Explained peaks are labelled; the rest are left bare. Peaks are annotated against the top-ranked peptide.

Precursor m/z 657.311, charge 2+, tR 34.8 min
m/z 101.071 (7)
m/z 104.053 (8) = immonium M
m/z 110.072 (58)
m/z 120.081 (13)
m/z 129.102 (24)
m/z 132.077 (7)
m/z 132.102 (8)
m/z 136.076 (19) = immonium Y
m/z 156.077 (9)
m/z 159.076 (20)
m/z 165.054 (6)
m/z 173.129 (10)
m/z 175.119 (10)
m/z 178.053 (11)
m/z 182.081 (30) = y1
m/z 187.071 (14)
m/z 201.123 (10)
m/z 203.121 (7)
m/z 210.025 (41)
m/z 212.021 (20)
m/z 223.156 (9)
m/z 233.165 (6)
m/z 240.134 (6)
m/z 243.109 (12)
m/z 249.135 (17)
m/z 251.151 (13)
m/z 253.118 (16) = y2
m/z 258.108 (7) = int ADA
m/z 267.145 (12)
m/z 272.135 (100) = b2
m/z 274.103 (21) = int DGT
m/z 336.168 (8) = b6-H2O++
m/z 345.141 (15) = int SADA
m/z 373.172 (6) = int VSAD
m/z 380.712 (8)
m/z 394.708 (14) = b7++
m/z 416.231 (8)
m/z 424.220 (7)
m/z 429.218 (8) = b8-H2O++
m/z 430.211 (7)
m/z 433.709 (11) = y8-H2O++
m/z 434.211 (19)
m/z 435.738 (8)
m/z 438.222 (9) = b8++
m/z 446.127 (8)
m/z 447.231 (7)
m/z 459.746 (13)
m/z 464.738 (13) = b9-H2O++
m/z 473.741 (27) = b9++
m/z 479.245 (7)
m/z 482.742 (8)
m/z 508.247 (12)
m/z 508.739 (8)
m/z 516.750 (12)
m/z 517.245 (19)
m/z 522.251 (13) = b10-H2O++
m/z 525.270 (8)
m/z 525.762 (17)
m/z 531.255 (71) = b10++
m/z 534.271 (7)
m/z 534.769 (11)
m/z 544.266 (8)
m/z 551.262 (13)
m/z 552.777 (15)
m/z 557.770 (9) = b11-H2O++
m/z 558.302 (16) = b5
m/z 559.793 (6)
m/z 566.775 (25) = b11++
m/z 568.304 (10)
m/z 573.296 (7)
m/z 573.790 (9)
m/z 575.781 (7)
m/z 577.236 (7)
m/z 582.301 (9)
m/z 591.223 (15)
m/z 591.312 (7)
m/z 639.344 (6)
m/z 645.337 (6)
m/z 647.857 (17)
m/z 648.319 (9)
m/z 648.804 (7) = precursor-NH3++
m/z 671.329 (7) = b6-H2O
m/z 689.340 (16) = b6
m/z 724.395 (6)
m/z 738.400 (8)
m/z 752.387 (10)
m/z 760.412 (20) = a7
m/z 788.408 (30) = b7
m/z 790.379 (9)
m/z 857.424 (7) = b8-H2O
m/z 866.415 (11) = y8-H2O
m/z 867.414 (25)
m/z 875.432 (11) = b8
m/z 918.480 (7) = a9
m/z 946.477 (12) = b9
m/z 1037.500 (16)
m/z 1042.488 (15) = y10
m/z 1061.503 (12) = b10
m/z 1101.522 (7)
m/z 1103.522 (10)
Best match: RDGTKMVSADAY - almost certain
Mods: none
Molecular formula: C54H88N16O20S
Monoisotopic mass: 1312.6082 Da
Matched intensity: 43%
Protein match: 2',3'-cyclic-nucleotide 3'-phosphodiesterase (CNP, P09543)
Location: 75-86
Precursor neutral mass: 1312.607 Da
Stretches of unproven order: R1-D2, G3-K5

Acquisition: The sample material stems from Homo sapiens. Protein cleavage by chymotrypsin. MS/MS on Q Exactive Plus, fragmentation by HCD.